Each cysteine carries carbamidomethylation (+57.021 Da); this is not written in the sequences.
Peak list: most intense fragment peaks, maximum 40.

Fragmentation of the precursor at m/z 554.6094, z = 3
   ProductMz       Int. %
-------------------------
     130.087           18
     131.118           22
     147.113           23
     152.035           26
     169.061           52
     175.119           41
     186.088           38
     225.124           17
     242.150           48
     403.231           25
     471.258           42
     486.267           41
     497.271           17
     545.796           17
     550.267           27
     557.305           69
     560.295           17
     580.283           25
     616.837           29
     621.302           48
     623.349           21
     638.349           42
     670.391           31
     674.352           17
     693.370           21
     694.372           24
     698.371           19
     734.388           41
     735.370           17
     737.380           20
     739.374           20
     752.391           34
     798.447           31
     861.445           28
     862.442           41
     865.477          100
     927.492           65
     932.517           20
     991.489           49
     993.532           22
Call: GQEDLKEQLAM(+15.99)VER [secure, 99%]
PTMs: oxidation on M11 | Formula: C68H116N20O26S | Calculated mass: 1660.8090 Da | Error: -1.6 ppm | Bonds covered: 11 of 13 | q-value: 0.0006 | Observed mass: 1660.806 Da | Stretches of unproven order: G1-Q2, V12-E13
Peak annotations:
  175.119 y1
  403.231 y3
  550.267 y4
  621.302 y5
  734.388 y6
  862.442 y7
  991.489 y8
  560.295 y9++
  616.837 y10++
  674.352 y11++
  186.088 b2
  486.267 y4-CH4SO
  557.305 y5-CH4SO
  670.391 y6-CH4SO
  798.447 y7-CH4SO
  927.492 y8-CH4SO
  169.061 b2-NH3

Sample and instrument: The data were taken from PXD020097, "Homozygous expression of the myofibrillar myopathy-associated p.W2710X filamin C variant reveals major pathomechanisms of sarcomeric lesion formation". This one is from Mus musculus. Recorded for this sample: material: soleus muscle fiber sarcoplasm, laser-microdissected; extract: tryptic digest. Proteins were proteolysed with trypsin. Spectra were acquired on Q Exactive.